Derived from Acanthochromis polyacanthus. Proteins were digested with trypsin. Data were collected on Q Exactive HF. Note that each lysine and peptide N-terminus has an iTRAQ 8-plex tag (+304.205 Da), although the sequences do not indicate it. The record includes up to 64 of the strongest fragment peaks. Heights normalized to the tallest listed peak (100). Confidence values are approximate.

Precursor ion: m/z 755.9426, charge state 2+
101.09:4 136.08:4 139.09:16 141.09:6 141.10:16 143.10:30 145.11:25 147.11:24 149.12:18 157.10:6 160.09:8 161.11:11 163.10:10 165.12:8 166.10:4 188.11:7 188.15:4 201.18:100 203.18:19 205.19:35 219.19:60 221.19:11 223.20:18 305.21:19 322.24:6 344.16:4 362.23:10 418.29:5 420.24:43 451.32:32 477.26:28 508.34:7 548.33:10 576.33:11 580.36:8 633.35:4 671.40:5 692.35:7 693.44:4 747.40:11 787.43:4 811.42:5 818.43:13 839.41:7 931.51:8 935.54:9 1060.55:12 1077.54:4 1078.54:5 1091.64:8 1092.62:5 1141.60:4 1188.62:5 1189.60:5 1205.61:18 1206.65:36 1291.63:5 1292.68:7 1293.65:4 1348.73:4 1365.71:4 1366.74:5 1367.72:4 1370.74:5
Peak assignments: 451.32 y1+ +K; 580.36 y2+ +E; 693.44 y3+ +L; 935.54 y6+ +GNA; 1091.64 y8+ +GV; 420.24 b1+ +D; 477.26 b2+ +G; 576.33 b3+ +V; 633.35 b4+ +G; 747.40 b5+ +N; 818.43 b6+ +A; 931.51 b7+ +L; 1060.55 b8+ +E; 548.33 a3+; 305.21 tag ion
What it could be:
- DGVGNALEK 90%
Mods: only the fixed ones
Molecular formula: C51[13C]14H111N17[15N]2O21
Share of listed intensity explained: 26%
Bonds covered: 8 of 8
From protein: Core histone macro-H2A (A0A3Q1GRN5)
Residues: 225-233